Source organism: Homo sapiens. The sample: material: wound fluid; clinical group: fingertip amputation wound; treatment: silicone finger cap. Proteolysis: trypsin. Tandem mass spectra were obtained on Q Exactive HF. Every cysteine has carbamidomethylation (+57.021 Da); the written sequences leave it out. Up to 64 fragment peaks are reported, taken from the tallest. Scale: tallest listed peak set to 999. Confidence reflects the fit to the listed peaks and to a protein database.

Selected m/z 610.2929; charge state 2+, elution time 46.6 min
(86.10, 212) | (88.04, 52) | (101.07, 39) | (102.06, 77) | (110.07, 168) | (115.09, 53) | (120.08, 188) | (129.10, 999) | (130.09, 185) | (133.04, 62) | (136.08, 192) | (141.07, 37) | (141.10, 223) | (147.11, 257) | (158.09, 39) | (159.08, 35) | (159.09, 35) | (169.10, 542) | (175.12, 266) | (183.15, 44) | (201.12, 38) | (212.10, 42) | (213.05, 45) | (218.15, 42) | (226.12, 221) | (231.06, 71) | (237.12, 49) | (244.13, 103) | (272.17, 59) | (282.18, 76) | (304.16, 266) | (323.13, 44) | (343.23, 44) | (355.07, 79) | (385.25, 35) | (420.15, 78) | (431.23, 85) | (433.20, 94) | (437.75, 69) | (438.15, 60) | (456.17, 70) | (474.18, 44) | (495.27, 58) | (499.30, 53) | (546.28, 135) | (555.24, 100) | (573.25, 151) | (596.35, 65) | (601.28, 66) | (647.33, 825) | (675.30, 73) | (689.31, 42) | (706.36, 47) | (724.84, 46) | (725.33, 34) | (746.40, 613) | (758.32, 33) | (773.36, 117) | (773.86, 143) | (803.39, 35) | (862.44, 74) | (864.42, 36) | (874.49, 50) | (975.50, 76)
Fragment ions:
647.33	y5
746.40	y6
304.16	y2
175.12	y1
86.10	immonium L/I
573.25	b5
546.28	y4
555.24	b5-H2O
433.20	y3
102.06	immonium E
231.06	b2
437.75	y7++
601.28	parent-H2O++
495.27	y8++
88.04	a1
874.49	y7
213.05	b2-H2O
474.18	b4
158.09	y1-NH3
Proposed peptide: (fo)-SDDKVTLEER - 0.60 / S(fo)DDKVTLEER - 0.25
Protein match: Complement C3 (C3, P01024) | Position in protein: 1523-1532 | Species: Homo sapiens | Measured neutral mass: 1218.571 Da